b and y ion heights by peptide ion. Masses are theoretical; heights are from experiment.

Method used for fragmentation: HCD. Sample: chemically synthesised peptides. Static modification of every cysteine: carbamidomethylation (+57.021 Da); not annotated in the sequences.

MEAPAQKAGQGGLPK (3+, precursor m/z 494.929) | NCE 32
147.113:5% y1,
244.166:54% y2,
261.090:65% b2,
332.127:19% b3,
357.250:2% y3,
414.271:1% y4,
428.256:4% y9²⁺,
471.293:6% y5,
492.285:7% y10²⁺,
527.804:19% y11²⁺,
576.330:100% y12²⁺,
599.351:2% y6,
611.849:63% y13²⁺,
656.373:18% y7,
676.370:19% y14²⁺,
727.410:28% y8,
855.505:20% y9,
983.563:7% y10,
1054.600:8% y11,
1151.653:1% y12

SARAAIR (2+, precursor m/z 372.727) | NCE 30
159.076:22% b2,
175.119:100% y1,
229.130:3% b5²⁺,
288.203:20% y2,
293.693:4% y5²⁺,
359.240:15% y3,
386.215:4% b4,
430.277:43% y4,
457.252:43% b5,
570.336:41% b6

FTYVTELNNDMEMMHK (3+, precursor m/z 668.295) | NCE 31
147.113:84% y1,
249.123:88% b2,
284.172:64% y2,
415.212:29% y3,
546.253:24% y4,
612.303:20% b5,
631.770:32% y10²⁺,
675.295:18% y5,
746.815:100% y12²⁺,
796.349:30% y13²⁺,
806.336:26% y6,
877.881:22% y14²⁺,
921.363:26% y7,
1035.406:33% y8,
1149.449:84% y9,
1262.533:32% y10

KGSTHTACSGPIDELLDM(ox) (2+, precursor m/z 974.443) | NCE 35
166.053:64% y1,
186.124:2% b2,
273.156:1% b3,
281.080:100% y2,
374.203:2% b4,
394.164:31% y3,
494.219:17% b10²⁺,
507.248:8% y4,
511.262:16% b5,
542.746:15% b11²⁺,
599.288:18% b12²⁺,
612.310:10% b6,
656.801:54% b13²⁺,
683.347:15% b7,
721.322:59% b14²⁺,
777.865:16% b15²⁺,
834.406:4% b16²⁺,
843.378:11% b8,
891.920:3% b17²⁺,
930.410:10% b9,
961.455:2% y8,
987.431:20% b10,
1084.484:2% b11,
1197.568:11% b12,
1312.595:7% b13,
1441.638:4% b14,
1554.722:2% b15